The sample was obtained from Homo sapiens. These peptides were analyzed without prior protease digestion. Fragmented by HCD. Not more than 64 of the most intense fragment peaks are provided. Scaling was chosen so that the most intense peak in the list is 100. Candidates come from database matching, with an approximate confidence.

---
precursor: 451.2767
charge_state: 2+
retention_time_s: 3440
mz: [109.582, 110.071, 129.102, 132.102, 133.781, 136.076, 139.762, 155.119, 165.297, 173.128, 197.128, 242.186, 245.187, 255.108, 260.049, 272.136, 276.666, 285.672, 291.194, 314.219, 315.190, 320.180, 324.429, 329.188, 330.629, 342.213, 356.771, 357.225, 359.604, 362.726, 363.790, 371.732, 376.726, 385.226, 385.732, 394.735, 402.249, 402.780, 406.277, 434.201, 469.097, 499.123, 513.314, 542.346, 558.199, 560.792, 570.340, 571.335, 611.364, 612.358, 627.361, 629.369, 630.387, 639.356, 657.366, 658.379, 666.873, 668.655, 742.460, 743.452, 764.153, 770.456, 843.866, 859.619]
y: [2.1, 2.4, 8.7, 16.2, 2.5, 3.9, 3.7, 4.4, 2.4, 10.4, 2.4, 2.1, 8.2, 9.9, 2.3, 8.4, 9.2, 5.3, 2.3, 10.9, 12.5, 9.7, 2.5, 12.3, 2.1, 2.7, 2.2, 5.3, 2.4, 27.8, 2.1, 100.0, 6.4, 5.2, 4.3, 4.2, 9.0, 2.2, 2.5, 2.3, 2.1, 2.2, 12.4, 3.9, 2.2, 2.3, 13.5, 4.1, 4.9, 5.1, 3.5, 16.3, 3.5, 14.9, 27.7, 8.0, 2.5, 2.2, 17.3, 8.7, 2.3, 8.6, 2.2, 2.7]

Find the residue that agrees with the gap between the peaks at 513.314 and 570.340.
Observed 57.026, residue mass 57.021, matched to glycine (G).

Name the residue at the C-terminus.
It is leucine or isoleucine (L/I).

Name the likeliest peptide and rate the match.
DRIKGSLL
Confidence: 98%

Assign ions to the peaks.
ion	m/z
y1	132.102
y2	245.187
b2	272.136
b3	385.226
b4	513.314
b5	570.340
b5 2+	285.672
b6	657.366
b6 2+	329.188
b7	770.456
b7 2+	385.732
b2-NH3	255.108
b5-H2O 2+	276.666
b6-H2O	639.356
b6-H2O 2+	320.180
b7-H2O 2+	376.726
a3	357.225
a5	542.346
a7	742.460

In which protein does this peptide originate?
Protein YIPF2 (YIPF2, Q9BWQ6), residues 96 to 103; number of other genes with the same peptide: 1.